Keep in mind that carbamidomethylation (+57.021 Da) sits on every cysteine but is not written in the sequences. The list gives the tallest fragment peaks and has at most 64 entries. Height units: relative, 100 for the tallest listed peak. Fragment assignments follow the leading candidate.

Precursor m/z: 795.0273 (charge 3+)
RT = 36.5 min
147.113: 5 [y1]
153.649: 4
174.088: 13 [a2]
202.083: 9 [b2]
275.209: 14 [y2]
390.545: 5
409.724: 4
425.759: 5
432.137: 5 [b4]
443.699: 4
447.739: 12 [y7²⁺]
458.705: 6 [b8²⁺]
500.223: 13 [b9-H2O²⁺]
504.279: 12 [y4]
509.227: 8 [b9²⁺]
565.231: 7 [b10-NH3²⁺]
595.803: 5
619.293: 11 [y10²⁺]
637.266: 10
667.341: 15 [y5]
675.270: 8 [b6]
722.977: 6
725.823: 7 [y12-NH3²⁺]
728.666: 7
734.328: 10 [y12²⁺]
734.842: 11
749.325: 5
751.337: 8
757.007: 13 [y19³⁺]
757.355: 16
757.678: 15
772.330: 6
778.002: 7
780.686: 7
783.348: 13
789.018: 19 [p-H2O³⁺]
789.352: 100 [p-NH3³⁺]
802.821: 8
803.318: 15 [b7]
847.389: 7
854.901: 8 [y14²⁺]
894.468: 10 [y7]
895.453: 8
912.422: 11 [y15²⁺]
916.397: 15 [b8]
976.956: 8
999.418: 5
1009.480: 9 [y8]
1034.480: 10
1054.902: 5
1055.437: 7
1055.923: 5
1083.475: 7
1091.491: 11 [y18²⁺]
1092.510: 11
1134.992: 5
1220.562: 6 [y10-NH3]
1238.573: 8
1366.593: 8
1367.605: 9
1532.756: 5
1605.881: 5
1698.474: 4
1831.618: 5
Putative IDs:
* NSDDKDQLTENNDNLYNDKK, 99%
Modifications: none
Theoretical neutral mass: 2382.0571 Da
Error: +1.2 ppm
Intensity explained: 58%
Cleavages seen: 15 of 19
Source protein: Pre-mRNA-splicing factor sap145 (sap145, Q9UUI3)
Location: 55-74
Taxon: Schizosaccharomyces pombe
Neutral mass: 2382.060 Da

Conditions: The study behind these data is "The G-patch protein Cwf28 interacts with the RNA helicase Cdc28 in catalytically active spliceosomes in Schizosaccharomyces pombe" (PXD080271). The sample analysed here came from Schizosaccharomyces pombe. Recorded for this sample: strain: h- cwf28-TAP::KanMX4; genotype: Cwf28 C-terminally TAP-tagged; material: tandem affinity purification eluate from cells; treatment: bait: Cwf28-TAP; medium: YE + 5S, 32 °C; extract: tandem affinity purification, tryptic digest. The proteins had been digested by trypsin. Peptides were fragmented with HCD and the spectra were recorded on LTQ Orbitrap Elite.